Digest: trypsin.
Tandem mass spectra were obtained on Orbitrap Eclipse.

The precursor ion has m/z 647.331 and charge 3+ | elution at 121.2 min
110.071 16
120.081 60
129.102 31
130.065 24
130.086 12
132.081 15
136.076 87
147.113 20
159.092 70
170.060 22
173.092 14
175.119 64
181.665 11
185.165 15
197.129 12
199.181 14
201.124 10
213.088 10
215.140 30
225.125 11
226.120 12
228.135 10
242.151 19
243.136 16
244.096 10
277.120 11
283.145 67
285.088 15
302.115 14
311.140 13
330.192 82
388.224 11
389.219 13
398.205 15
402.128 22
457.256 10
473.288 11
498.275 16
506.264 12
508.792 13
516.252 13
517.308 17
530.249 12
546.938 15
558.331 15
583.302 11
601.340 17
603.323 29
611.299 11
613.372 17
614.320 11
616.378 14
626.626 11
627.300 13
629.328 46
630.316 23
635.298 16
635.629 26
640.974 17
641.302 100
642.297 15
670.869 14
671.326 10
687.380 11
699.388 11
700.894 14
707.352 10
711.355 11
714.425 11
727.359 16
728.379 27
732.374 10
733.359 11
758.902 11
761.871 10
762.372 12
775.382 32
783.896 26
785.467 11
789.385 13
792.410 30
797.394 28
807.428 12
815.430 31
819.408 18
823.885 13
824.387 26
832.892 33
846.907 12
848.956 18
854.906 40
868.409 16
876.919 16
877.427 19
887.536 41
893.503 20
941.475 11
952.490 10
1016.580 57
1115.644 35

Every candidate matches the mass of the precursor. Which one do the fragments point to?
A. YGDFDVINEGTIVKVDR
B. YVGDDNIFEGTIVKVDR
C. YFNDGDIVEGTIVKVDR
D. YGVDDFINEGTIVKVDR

(C)
Matched b and y ions stand at 7 for A, 7 for B, 12 for C and 7 for D.

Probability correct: 0.99
Peaks accounted for: imm F = 120.081, imm Y = 136.076, y1 = 175.119, a2 = 283.145, b2 = 311.140, y3 = 389.219, internal NDGD = 402.128, y9^2+ = 508.792, y4 = 517.308, y10^2+ = 558.331, y5 = 616.378, y13^2+ = 700.894, y15^2+ = 815.430, y8 = 887.536, y9 = 1016.580, y10 = 1115.644